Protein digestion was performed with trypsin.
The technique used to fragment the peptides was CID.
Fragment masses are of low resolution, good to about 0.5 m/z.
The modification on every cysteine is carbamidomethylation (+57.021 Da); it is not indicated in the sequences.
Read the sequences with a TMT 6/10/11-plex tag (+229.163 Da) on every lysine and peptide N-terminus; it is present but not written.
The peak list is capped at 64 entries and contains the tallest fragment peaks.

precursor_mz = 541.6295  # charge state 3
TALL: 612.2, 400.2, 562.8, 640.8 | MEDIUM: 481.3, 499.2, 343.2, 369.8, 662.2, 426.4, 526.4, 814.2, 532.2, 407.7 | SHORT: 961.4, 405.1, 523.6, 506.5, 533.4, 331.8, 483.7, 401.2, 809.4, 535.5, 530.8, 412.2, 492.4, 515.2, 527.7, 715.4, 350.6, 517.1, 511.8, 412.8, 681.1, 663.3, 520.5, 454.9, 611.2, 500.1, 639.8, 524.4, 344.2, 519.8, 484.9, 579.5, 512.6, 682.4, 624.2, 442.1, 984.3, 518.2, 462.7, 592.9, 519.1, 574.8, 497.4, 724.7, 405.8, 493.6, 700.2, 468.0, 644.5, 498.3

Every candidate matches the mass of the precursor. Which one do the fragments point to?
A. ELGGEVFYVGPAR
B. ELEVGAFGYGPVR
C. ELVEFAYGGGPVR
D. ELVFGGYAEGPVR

Answer: A, ELGGEVFYVGPAR. How many b and y ions does each candidate match? 12 for A, 3 for B, 4 for C and 1 for D.

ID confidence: 99%
Assignments: b9^2 (612.2); y4 (400.2); b8^2 (562.8); b10^2 (640.8); b7^2 or y5-18 (481.3); y5 (499.2); y3 (343.2); y6 (662.2); b6 (814.2); b6^2 (407.7); b7 (961.4); y7^2 (405.1); y6^2 (331.8); y4 M+1 (401.2); y7 (809.4); b5 (715.4); y6 M+1 (663.3); y8^2 (454.9); y5 M+1 (500.1)